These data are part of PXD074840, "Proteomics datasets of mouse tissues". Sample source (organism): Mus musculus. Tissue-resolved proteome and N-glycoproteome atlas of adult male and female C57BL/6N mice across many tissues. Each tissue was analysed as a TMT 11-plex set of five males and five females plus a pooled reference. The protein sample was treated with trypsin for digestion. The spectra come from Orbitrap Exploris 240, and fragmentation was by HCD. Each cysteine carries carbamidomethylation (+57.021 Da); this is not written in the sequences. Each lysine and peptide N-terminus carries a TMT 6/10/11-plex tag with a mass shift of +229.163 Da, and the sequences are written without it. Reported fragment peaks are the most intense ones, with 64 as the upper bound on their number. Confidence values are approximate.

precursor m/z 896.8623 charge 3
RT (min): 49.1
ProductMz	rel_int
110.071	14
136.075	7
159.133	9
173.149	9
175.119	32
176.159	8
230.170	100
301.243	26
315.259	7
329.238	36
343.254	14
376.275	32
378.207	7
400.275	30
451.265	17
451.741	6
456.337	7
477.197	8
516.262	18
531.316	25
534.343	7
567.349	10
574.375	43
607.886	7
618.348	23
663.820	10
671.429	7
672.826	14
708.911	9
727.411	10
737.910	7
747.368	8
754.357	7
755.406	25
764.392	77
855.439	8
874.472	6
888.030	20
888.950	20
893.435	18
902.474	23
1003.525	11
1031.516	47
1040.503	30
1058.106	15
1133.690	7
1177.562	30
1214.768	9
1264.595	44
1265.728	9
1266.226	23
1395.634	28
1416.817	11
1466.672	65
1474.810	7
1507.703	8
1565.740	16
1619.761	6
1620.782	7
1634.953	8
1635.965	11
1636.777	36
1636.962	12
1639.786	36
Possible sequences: {"ILSQWKPEDSKDPTK": "good, 90%"}
PTMs: only the fixed ones; Formula: C111[13C]16H206N24[15N]4O34; Matched intensity: 22%; Bond coverage: 7 of 14; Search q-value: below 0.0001; Protein match: Kynurenine/alpha-aminoadipate aminotransferase, mitochondrial (Aadat, Q9WVM8); Position in protein: 174-188; Neutral mass: 2687.565 Da
Peaks accounted for: 230.17 is whole tag; 315.26 is a1; 343.25 is b1; 376.28 is y1; 456.34 is b2; 567.35 is y6++; 574.38 is y3; 607.89 is b6++; 671.43 is b4; 737.91 is y9++; 1058.11 is b12++; 1133.69 is y6; 1214.77 is b6; 1474.81 is y9